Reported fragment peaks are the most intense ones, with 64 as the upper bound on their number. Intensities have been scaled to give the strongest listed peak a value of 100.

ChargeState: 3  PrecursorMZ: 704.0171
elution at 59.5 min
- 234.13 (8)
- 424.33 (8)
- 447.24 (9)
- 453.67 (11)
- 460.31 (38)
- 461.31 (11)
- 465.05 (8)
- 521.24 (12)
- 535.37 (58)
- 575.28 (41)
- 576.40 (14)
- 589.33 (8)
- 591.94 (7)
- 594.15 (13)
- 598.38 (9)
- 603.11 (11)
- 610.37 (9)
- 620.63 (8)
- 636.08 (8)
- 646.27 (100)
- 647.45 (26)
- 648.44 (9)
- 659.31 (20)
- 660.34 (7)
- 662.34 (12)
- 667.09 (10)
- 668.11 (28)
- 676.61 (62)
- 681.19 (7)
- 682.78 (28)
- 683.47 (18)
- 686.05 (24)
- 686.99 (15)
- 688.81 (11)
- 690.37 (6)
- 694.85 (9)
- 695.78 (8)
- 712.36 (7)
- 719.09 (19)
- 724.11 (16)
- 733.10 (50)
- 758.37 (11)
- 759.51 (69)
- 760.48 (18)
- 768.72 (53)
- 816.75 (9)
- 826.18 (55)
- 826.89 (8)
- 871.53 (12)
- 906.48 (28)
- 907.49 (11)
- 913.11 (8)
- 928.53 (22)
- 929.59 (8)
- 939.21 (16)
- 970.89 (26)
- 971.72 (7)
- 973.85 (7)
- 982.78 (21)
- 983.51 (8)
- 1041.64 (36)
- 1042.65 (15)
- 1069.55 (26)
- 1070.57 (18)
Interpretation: GIDGTKDQLIYM[Oxidation]IADPESK, probability 99%
Mods: oxidation on M12; Error: -0.2 ppm; Intensity explained: 69%; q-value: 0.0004; Species: Butyrivibrio fibrisolvens; Residues whose order the peaks leave open: G1-D3, G4-D7, Q8-L9, P16-E17
Fragment annotation: 234.13 (y2), 460.31 (y4), 461.31 (y4 M+1), 465.05 (b9++), 521.24 (b10++), 535.37 (y9++), 575.28 (y5), 576.40 (y5 M+1), 591.94 (y10++), 603.11 (b11++), 646.27 (y6), 647.45 (y6 M+1), 676.61 (b12++), 712.36 (y12++), 724.11 (b13-H2O++), 733.10 (b13++), 759.51 (y7), 760.48 (y7 M+1), 768.72 (b14++), 826.18 (b15++), 906.48 (y8), 907.49 (y8 M+1), 913.11 (y16++), 928.53 (b9), 929.59 (b9 M+1), 939.21 (b17++), 982.78 (b18++), 1041.64 (b10), 1042.65 (b10 M+1), 1069.55 (y9), 1070.57 (y9 M+1)

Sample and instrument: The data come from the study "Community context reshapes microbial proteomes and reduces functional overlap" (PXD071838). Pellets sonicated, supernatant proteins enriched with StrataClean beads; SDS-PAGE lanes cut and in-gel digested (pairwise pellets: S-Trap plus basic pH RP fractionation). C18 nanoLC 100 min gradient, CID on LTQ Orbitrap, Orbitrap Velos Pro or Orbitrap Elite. Digest: trypsin. Fragmented by CID. MS2 resolution: low (0.5 m/z tolerance).